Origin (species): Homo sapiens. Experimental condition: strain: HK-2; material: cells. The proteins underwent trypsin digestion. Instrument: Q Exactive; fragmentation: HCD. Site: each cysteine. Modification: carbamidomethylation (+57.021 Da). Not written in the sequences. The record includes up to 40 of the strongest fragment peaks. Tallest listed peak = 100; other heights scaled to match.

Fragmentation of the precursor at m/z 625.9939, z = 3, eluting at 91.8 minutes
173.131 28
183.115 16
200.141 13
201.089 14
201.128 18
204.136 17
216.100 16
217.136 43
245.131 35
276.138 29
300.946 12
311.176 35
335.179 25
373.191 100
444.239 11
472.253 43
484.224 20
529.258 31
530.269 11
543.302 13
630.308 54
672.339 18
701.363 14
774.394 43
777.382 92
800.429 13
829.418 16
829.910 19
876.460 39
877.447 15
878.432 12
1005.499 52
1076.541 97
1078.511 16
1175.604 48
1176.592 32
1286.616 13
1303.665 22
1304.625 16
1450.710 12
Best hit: LSQPFQVAEVFTGHMGK 99%
Modified residues: none; Chemical formula: C85H130N22O24S; Theoretical neutral mass: 1874.9349 Da; Error: +13.3 ppm; Share of listed intensity explained: 83%; Species: Homo sapiens; Peptide ends: one end was not made by the enzyme; Order not shown by the fragments: L1-S2, G13-H14, G16-K17
Peak labels: 173.13 a2 | 183.12 b2-18 | 201.09 internal AE | 201.13 b2 | 204.14 y2 | 216.10 internal SQ | 217.14 internal PF-28 | 245.13 internal PF | 276.14 internal FQ | 311.18 b3-18 | 335.18 y3 | 373.19 internal QPF | 529.26 y5 | 543.30 internal PFQVA | 630.31 y6 | 672.34 internal PFQVAE | 701.36 b6 | 774.39 y14^2+ | 777.38 y7 | 800.43 b7 | 829.42 y15-18^2+ | 829.91 y15-17^2+ | 876.46 y8 | 1005.50 y9 | 1076.54 y10 | 1175.60 y11 | 1286.62 y12-17 | 1303.67 y12 | 1450.71 y13